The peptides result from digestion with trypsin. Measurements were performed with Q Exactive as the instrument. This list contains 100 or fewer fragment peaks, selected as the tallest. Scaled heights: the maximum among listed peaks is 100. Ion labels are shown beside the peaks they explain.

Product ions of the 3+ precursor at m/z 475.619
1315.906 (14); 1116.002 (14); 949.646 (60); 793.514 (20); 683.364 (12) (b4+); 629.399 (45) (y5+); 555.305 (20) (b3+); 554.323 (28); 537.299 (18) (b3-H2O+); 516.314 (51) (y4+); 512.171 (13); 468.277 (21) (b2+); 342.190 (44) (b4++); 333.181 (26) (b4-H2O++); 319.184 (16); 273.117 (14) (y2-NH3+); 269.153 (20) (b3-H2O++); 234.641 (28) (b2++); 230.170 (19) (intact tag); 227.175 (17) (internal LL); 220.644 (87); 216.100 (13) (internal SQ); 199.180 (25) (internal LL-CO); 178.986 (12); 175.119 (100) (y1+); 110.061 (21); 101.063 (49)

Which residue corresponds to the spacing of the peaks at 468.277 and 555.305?
The two peaks differ by 87.028; this matches serine (S), residue mass 87.032.

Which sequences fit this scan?
[TMT6plex]-THSQLLIIDR (99%)

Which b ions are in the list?
b2, b3 and b4.

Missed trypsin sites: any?
None.